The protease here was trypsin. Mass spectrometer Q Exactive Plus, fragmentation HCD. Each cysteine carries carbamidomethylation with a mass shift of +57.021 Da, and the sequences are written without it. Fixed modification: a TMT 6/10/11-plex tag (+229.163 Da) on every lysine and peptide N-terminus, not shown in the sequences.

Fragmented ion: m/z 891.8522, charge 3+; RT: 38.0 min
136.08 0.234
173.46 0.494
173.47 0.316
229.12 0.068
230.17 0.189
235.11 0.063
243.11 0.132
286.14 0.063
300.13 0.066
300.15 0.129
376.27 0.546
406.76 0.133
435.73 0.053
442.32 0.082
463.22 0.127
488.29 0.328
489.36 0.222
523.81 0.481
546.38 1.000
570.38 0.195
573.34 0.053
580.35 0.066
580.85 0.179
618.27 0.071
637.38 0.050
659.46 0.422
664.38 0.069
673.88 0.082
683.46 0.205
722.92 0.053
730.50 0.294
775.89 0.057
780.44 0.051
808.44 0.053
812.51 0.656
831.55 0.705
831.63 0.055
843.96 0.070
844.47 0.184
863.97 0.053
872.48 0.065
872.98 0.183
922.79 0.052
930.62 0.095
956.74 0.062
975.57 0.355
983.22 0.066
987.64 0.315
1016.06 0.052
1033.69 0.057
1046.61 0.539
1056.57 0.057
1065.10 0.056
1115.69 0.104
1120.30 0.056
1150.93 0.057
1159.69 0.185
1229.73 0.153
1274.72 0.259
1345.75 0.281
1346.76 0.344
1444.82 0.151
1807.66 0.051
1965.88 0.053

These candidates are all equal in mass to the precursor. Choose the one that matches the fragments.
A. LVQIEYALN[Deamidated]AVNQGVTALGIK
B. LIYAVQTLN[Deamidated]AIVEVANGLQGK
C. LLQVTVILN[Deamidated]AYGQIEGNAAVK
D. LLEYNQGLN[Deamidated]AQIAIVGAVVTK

A - LVQIEYALN[Deamidated]AVNQGVTALGIK.

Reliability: 99%
Interpreted peaks: immonium Y 136.08, LN[Deamidated] internal 229.12, cleaved tag 230.17, YA internal 235.11, NQ internal 243.11, N[Deamidated]AV internal 286.14, NQG internal 300.13, ALN[Deamidated] internal 300.15, y1 376.27, b2 442.32, YALN[Deamidated] internal 463.22, y2 489.36, y3 546.38, b3 570.38, y4 659.46, b4 683.46, y5 730.50, b5 812.51, y6 831.55, y7 930.62, b6 975.57, y8 987.64, b7 1046.61, y9 1115.69, b8 1159.69, y10 1229.73, b9 1274.72, b10 1345.75, b10 13C 1346.76, b11 1444.82